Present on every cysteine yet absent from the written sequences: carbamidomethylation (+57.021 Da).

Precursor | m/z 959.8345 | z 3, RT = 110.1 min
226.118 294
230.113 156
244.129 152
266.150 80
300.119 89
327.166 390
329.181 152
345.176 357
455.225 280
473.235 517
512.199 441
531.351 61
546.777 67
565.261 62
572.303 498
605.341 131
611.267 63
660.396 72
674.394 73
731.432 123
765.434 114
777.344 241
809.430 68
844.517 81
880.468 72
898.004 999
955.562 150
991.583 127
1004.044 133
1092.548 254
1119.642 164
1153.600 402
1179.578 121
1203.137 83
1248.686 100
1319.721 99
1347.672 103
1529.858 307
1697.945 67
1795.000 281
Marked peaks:
226.118: b2-18
230.113: internal TQ
244.129: b2
266.150: internal PPA
300.119: internal PSD
327.166: b3-18
329.181: internal VTQ
345.176: b3
455.225: b4-18
473.235: b4
512.199: internal PSDPD
531.351: y5
572.303: b5
660.396: y6
731.432: y7
765.434: y15(2+)
844.517: y8
898.004: y18(2+)
991.583: y9
1004.044: y20(2+)
1119.642: y11
1153.600: y23(2+)
1203.137: y24(2+)
1248.686: y12
1319.721: y13
1529.858: y15
1697.945: y17
1795.000: y18
Assignment: (carb)-TVTQVPSDPDPPAPLAEGAFLAEASLLK
ID confidence: secure, 99%
Modified residues: carbamylation on the N-terminus | Monoisotopic mass: 2876.4808 Da | Explained intensity: 82% | Bond coverage: 16 of 27 | From protein: Zinc finger protein 687 (ZNF687, Q8N1G0) | Residues: 345-372 | Organism: Homo sapiens | Order not shown by the fragments: T1-V2, P6-D8, P9-D10, P12-A13, P14-L15, G18-A19, A24-K28

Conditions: Sample species: Homo sapiens. Conditions of this sample: strain: U2OS; treatment: hydroxyurea; time: 2 h; extract: His10-SUMO-2 conjugate purification (denaturing). Cleaved with trypsin. Ions fragmented via HCD.